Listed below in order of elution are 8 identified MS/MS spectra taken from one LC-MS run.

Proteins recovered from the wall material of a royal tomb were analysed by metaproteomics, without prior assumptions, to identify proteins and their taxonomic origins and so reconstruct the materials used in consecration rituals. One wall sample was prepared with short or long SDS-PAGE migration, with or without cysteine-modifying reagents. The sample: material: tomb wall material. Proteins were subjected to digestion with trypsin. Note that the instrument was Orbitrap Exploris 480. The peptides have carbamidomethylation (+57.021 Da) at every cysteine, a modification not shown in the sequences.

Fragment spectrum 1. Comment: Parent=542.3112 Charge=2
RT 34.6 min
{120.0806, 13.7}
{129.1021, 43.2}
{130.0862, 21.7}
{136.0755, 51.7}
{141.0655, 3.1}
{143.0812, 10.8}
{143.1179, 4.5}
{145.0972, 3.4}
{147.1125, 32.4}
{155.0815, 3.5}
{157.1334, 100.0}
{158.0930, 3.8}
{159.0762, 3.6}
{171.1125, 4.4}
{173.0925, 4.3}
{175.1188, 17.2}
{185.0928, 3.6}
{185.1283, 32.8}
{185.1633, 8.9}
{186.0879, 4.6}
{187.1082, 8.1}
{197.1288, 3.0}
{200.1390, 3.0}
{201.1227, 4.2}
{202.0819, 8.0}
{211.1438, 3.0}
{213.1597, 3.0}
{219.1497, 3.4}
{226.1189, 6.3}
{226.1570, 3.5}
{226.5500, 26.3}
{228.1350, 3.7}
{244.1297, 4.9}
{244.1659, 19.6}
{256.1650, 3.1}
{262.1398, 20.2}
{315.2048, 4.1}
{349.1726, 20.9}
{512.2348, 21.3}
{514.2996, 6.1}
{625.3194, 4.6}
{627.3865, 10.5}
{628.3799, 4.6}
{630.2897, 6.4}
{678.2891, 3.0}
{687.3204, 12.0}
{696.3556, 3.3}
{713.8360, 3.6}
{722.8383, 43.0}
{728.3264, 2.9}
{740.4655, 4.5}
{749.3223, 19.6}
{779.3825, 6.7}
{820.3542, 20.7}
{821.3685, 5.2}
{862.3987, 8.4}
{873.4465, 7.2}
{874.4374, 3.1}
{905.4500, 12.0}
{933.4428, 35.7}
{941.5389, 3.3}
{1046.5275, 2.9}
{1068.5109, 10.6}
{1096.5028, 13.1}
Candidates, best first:
- AASNLLQAAPK	90%
Assignments:
y1-H2O: 129.1021
y1-NH3: 130.0862
b2: 143.0812
y1: 147.1125
y2-H2O: 226.1570
y2: 244.1659
y3: 315.2048
y5: 514.2996
y6: 627.3865
y7: 740.4655
y9: 941.5389

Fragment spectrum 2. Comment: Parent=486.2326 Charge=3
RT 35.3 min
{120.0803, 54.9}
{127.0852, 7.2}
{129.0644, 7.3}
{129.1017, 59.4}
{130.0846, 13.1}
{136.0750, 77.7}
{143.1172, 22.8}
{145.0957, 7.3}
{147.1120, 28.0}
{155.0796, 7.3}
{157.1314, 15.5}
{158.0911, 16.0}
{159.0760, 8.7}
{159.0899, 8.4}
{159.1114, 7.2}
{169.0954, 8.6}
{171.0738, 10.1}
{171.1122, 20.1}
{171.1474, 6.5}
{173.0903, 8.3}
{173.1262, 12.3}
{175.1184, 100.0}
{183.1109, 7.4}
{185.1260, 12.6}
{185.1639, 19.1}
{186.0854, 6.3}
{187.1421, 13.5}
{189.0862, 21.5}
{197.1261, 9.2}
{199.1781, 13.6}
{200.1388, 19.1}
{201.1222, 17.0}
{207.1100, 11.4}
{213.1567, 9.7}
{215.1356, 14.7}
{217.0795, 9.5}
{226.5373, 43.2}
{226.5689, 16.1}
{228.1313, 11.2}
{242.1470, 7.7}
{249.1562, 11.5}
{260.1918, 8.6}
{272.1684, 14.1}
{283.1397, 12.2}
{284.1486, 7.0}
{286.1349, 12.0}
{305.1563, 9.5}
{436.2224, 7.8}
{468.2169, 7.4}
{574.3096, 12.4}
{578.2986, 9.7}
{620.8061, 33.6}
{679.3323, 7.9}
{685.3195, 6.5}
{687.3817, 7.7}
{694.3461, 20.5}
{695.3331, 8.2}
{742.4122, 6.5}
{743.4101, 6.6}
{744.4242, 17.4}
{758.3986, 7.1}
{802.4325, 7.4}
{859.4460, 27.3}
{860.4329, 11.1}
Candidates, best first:
- SEYDREVAAFNR	90%
Assignments:
F immonium: 120.0803
Y immonium: 136.0750
y1-NH3: 158.0911
y1: 175.1184
a2: 189.0862
b2: 217.0795
int. VAA: 242.1470
y3: 436.2224
y5: 578.2986
y10^2: 620.8061
y11^2: 685.3195

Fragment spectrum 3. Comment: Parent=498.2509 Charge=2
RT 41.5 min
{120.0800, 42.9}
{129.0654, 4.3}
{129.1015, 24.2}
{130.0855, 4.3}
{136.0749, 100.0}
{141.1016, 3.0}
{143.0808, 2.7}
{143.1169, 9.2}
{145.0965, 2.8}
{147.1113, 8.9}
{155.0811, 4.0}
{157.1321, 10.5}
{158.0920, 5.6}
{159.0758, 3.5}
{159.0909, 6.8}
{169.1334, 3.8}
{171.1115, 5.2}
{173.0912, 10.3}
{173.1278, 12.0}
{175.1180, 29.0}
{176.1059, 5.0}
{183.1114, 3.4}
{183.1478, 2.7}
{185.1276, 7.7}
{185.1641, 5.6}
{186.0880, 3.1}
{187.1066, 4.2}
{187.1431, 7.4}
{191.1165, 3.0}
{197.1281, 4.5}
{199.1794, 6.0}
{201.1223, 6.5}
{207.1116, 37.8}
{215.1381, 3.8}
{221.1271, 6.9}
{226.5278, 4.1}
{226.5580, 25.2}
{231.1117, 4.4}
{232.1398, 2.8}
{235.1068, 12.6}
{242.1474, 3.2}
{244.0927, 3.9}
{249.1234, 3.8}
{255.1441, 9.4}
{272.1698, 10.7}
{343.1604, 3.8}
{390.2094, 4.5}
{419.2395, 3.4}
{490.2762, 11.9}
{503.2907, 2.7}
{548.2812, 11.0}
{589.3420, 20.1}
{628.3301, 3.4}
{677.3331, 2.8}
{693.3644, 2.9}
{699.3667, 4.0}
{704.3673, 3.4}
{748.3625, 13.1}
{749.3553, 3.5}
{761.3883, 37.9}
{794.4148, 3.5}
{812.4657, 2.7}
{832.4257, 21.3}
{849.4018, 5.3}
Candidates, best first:
- YAGDVAFPR	99%
Assignments:
F immonium: 120.0800
int. AG: 129.0654
Y immonium: 136.0749
int. VA-CO: 143.1169
y1-NH3: 158.0920
int. VA: 171.1115
y1: 175.1180
a2: 207.1116
b2: 235.1068
int. AGD: 244.0927
y2-NH3: 255.1441
y2: 272.1698
int. AGDV: 343.1604
y3: 419.2395
y4: 490.2762
y5: 589.3420
y6: 704.3673
y7: 761.3883
y8: 832.4257

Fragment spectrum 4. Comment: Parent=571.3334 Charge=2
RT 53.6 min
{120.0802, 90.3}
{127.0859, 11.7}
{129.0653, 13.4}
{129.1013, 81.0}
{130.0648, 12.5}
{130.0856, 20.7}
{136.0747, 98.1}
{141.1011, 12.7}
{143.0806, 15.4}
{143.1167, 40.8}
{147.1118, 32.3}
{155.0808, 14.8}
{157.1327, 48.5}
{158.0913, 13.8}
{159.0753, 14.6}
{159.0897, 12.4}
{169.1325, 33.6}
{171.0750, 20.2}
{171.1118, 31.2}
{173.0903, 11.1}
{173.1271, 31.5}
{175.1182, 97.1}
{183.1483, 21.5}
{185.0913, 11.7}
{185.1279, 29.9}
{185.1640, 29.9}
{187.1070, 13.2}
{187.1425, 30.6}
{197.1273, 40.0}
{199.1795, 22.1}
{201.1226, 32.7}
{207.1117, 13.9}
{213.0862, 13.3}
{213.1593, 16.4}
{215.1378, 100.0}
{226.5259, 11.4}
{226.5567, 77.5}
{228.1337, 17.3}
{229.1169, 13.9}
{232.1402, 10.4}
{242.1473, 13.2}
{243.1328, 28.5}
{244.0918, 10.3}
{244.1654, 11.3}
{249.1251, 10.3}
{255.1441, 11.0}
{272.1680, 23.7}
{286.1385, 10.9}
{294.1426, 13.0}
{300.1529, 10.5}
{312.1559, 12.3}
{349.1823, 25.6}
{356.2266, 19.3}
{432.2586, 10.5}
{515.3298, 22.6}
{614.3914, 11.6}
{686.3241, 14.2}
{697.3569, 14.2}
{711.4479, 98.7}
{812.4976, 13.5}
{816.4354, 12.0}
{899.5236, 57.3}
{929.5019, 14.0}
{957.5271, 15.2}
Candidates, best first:
- ELSTPVLQVR	99%
Assignments:
y1-NH3: 158.0913
y1: 175.1182
a2: 215.1378
b2: 243.1328
int. STP: 286.1385
b3-H2O: 312.1559
y6^2: 356.2266
y4: 515.3298
y5: 614.3914
y6: 711.4479
y7: 812.4976
y8: 899.5236

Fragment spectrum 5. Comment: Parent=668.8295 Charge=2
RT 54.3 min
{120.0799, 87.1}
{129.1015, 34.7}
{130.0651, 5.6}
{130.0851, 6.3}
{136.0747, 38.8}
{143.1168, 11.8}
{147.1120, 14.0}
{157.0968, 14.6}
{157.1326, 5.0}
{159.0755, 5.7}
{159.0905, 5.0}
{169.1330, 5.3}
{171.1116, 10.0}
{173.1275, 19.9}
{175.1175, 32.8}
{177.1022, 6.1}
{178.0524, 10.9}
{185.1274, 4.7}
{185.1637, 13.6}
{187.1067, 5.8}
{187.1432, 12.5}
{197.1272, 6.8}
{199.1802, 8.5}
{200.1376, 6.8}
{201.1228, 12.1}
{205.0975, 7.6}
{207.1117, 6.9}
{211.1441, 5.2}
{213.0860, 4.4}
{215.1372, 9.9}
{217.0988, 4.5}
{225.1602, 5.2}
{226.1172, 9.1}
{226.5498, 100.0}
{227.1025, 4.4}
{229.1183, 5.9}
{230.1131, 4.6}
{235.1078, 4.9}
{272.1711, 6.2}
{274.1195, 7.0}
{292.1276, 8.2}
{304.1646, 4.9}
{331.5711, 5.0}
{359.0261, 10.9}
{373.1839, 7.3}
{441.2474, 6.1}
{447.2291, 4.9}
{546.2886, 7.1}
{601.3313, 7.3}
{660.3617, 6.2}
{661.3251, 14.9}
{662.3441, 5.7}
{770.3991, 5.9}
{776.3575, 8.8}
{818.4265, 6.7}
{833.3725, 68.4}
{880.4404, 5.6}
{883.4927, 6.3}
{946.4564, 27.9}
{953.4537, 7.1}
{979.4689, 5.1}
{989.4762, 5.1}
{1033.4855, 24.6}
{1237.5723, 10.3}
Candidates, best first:
- VGFSLGDDVNGTR	99%
Assignments:
F immonium: 120.0799
a2: 129.1015
int. LG-CO: 143.1168
b2: 157.0968
int. GT: 159.0755
int. LG: 171.1116
int. SL-CO: 173.1275
y1: 175.1175
int. GF-CO: 177.1022
int. SL: 201.1228
int. GF: 205.0975
int. FS-CO: 207.1117
int. FS: 235.1078
int. GFS-H2O: 274.1195
int. GFS: 292.1276
b3: 304.1646
b4-H2O: 373.1839
y4: 447.2291
y6: 661.3251
y7: 776.3575
y8: 833.3725
y9: 946.4564
y10: 1033.4855
y12: 1237.5723

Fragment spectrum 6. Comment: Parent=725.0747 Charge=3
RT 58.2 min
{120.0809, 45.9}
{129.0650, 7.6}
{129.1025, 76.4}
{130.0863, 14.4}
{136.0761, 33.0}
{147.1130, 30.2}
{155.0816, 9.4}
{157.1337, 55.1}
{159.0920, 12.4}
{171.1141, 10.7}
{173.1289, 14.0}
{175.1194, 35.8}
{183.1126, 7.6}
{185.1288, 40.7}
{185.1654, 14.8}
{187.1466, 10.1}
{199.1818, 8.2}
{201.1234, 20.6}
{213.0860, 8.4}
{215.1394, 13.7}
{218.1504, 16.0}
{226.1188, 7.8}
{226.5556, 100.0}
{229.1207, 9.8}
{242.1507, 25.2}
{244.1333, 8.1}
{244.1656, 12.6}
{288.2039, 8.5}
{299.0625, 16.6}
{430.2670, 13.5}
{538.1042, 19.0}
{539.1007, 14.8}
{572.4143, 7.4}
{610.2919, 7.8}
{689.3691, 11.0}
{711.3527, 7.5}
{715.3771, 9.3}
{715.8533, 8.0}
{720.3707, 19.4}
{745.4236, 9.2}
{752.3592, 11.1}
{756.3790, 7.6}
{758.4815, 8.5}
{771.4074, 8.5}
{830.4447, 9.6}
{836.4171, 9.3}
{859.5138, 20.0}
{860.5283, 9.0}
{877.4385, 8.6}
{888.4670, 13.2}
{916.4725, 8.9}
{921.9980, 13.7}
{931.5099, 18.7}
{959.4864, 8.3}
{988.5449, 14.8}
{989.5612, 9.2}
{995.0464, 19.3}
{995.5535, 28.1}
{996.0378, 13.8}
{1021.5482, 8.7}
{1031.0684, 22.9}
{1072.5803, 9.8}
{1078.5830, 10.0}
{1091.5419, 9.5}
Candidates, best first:
- LAGASGTKGTLDLETADKLLAK	90%
Assignments:
y1-H2O: 129.1025
y1-NH3: 130.0863
y1: 147.1130
a2: 157.1337
b2: 185.1288
y2-NH3: 201.1234
y2: 218.1504
b3: 242.1507
y8^2: 430.2670
y5: 572.4143
y7: 758.4815
b19^2: 921.9980
y20^2: 995.0464
y20^2 isotope: 995.5535

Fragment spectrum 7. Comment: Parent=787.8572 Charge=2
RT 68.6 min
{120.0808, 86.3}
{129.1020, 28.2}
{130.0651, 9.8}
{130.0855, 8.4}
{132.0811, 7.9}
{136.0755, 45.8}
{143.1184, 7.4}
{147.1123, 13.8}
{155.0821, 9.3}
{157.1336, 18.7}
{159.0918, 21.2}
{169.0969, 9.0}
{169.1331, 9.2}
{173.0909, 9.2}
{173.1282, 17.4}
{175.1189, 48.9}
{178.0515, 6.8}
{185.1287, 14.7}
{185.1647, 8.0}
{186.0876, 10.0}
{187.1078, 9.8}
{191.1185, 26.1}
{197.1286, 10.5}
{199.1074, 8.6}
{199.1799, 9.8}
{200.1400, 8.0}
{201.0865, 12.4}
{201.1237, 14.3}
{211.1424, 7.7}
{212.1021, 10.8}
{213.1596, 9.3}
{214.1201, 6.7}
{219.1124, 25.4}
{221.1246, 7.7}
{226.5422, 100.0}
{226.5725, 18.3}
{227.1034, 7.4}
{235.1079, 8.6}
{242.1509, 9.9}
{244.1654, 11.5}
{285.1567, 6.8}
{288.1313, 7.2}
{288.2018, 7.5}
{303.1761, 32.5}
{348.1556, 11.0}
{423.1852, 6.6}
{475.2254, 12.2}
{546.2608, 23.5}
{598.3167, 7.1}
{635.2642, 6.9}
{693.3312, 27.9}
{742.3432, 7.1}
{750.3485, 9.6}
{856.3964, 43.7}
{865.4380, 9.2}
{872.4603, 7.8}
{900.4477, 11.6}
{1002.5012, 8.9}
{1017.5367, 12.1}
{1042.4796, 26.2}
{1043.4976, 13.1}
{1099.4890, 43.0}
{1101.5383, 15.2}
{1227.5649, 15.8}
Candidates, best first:
- FAEQGWYFAGDGAR	99%
Assignments:
F immonium: 120.0808
Y immonium: 136.0755
W immonium: 159.0918
int. AE-CO: 173.0909
y1: 175.1189
int. QG: 186.0876
a2: 191.1185
int. AE: 201.0865
b2: 219.1124
y3: 303.1761
b3: 348.1556
y5: 475.2254
y6: 546.2608
y7: 693.3312
y8: 856.3964
y9: 1042.4796
y10: 1099.4890
y11: 1227.5649

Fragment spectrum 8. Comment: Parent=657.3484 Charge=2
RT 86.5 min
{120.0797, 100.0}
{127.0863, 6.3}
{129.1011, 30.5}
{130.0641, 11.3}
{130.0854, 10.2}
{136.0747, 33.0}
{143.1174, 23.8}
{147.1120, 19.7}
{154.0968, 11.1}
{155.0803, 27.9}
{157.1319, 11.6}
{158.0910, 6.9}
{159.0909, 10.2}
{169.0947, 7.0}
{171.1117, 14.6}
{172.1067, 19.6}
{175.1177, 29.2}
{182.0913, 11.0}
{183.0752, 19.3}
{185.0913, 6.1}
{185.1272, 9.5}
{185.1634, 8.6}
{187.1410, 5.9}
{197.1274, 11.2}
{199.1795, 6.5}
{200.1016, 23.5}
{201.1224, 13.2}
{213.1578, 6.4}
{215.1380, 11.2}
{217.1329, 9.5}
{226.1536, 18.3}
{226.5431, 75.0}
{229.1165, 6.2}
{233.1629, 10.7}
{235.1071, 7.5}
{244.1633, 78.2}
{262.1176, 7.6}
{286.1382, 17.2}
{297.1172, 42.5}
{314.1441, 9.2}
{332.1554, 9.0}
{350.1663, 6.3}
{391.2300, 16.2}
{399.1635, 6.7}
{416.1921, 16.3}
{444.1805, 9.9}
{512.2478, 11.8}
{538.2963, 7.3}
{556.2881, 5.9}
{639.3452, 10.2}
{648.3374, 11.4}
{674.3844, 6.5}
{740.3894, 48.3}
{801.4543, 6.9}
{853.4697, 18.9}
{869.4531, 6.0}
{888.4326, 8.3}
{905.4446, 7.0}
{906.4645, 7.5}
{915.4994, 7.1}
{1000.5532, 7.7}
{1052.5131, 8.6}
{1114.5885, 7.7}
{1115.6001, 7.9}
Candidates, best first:
- QANFITTFFPK	99%
Assignments:
F immonium: 120.0797
y1-H2O: 129.1011
y1-NH3: 130.0854
y1: 147.1120
a2: 172.1067
b2-H2O: 182.0913
b2-NH3: 183.0752
int. IT-CO: 187.1410
int. IT-H2O: 197.1274
b2: 200.1016
int. IT: 215.1380
y2-H2O: 226.1536
y2: 244.1633
int. NF: 262.1176
b3-NH3: 297.1172
b3: 314.1441
int. TTF-H2O: 332.1554
int. TTF: 350.1663
y3: 391.2300
b4-NH3: 444.1805
y4: 538.2963
b5-H2O: 556.2881
y5: 639.3452
p-H2O^2: 648.3374
y6: 740.3894
y7: 853.4697
b8-H2O: 905.4446
y8: 1000.5532
b9-H2O: 1052.5131
y9: 1114.5885
y9 isotope: 1115.6001